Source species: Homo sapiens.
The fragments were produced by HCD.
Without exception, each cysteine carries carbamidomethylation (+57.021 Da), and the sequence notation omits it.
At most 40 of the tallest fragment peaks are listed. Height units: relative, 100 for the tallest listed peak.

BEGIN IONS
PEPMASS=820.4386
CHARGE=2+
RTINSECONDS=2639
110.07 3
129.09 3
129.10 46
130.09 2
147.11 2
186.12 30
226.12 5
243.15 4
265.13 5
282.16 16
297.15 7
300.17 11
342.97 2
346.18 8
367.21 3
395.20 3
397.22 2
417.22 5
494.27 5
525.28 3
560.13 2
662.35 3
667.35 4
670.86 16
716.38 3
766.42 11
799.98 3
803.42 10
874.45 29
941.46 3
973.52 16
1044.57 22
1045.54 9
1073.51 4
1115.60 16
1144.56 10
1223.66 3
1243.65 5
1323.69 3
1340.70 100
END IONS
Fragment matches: 186.12 [internal GK], 226.12 [internal PQ], 243.15 [internal GGK], 282.16 [b4-H2O], 297.15 [internal PQA], 300.17 [b4], 346.18 [y4], 397.22 [b5], 417.22 [y5], 525.28 [b6], 662.35 [y14-NH3++], 667.35 [b8], 670.86 [y14++], 716.38 [y7], 766.42 [b9], 803.42 [y8], 874.45 [y9], 973.52 [y10], 1044.57 [y11], 1115.60 [y12], 1223.66 [b13], 1243.65 [y13], 1323.69 [y14-NH3], 1340.70 [y14]
Likeliest peptide: GGGKPQAAVASWLAGGGR
P(correct): 99%
Modifications: none; Molecular formula: C71H114N24O21; Calculated mass: 1638.8590 Da; Precursor error: +2.2 ppm; Bond coverage: 10 of 17; Species: Homo sapiens; Precursor neutral mass: 1638.863 Da